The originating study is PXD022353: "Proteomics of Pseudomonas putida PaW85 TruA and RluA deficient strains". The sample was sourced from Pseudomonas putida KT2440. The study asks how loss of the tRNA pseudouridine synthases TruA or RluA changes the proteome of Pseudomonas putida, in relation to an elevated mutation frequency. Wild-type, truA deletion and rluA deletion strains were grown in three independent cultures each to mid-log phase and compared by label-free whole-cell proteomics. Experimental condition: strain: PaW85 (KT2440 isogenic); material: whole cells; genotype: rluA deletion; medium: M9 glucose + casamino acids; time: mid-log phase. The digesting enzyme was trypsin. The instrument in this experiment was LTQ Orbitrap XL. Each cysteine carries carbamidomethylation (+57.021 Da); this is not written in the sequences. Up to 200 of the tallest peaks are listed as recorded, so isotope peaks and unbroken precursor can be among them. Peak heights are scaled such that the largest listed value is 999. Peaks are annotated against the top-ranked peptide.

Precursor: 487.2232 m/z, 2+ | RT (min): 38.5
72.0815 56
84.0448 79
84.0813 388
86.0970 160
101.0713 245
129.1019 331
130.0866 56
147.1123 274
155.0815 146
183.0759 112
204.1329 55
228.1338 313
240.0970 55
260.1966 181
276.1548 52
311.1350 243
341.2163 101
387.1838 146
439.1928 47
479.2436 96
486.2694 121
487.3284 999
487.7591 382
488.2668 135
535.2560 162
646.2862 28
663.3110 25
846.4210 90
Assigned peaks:
y1 147.11
y2 276.15
y4 535.26
y5 663.31
b2 183.08
b3 311.14
b4 439.19
y1-H2O 129.10
y1-NH3 130.09
y3-NH3 387.18
y5-NH3 646.29
a1 84.04
a2 155.08
K-NH3 immonium 84.08
Q immonium 101.07
Leading candidate: [Gln->pyro-Glu]-QAQQMQEK
Reliability: high, 99%
Modified residues: cyclisation to pyroglutamate on the N-terminus
Error: -1.7 ppm
Explained intensity: 46%
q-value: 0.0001
From protein: Nucleoid-associated protein PP_4268 (PP_4268, Q88F31)
Residues: 12-19
Taxon: Pseudomonas putida